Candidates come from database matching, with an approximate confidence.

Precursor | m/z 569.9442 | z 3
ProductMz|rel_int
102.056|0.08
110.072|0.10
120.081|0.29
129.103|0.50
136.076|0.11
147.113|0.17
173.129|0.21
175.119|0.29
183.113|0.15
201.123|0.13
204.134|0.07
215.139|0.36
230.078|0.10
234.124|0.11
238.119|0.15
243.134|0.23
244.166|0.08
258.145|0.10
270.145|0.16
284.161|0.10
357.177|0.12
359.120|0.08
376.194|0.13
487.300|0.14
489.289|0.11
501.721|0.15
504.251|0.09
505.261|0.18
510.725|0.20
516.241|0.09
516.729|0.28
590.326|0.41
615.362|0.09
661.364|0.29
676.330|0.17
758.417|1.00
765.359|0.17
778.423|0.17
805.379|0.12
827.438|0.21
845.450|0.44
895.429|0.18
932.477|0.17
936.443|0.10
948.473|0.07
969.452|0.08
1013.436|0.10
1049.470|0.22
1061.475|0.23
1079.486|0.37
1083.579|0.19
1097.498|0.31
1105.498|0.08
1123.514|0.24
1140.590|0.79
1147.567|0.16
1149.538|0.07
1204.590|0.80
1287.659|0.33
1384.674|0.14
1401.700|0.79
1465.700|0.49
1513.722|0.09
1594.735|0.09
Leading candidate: LENFGGAAARPM(+15.99)TSNR (99%)
Mods: oxidation on M12
Monoisotopic mass: 1706.8159 Da
Precursor mass error: -3.0 ppm
Intensity explained: 37%
Backbone bonds with an ion: 8 of 15
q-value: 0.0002
Source protein: Intraflagellar transport protein IFT88, putative (Tb11.55.0006, Q386Y0)
Taxon: Trypanosoma brucei
What each peak is: y12 1204.590; y12-64 1140.590; y14-64 1401.700; y14 1465.700; a2 215.139; y13-64 1287.659; y1 175.119; imm(F) 120.081; b2 243.134; y13(2+) 676.330; y11 1147.567; y3 376.194; b3 357.177; b4 504.251; y15 1594.735; imm(E) 102.056; y8 948.473

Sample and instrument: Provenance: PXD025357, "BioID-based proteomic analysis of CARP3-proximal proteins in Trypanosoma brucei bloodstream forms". Sample source (organism): Trypanosoma brucei. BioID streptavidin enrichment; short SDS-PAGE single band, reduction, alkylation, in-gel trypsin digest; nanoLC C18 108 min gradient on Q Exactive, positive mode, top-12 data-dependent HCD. The sample: material: cells; time: bloodstream form. The digest was prepared with trypsin. The instrument in this experiment was Q Exactive. Fragments with a clear isotope pattern were recalculated as singly charged ions.